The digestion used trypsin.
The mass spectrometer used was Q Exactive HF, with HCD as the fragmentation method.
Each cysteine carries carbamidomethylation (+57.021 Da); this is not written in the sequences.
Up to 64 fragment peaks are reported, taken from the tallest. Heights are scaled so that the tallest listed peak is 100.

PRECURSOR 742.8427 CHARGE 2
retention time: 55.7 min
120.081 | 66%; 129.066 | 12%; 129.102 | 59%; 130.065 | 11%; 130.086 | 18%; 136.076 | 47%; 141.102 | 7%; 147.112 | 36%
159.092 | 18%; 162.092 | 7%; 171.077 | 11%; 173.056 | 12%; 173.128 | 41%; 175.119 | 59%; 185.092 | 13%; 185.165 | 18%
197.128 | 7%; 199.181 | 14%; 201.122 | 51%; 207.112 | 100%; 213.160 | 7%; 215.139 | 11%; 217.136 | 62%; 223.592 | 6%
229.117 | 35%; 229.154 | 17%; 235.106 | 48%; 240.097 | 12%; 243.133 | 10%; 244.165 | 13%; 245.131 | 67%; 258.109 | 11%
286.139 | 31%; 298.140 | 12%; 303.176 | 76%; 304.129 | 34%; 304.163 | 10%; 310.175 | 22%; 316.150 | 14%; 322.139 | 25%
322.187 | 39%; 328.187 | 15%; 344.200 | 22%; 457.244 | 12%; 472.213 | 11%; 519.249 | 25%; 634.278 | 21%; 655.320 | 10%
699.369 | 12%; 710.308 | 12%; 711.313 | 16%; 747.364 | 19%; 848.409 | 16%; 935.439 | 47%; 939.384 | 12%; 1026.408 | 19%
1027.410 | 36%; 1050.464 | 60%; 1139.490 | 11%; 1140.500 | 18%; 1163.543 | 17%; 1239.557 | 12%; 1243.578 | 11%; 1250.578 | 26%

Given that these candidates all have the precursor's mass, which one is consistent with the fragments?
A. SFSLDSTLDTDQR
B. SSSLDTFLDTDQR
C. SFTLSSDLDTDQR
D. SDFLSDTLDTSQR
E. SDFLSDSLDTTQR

A, SFSLDSTLDTDQR. Matched ions (b and y): 12 for A, 5 for B, 7 for C, 3 for D and 3 for E.

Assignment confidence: 0.99
Peaks accounted for: immonium F (120.081) | y1 (175.119) | a2 (207.112) | b2 (235.106) | internal SLD-H2O (298.140) | y2 (303.176) | b3-H2O (304.129) | internal SLD (316.150) | b3 (322.139) | y4 (519.249) | y5 (634.278) | y6 (747.364) | y7 (848.409) | y8 (935.439) | y9 (1050.464) | y10 (1163.543) | y11 (1250.578)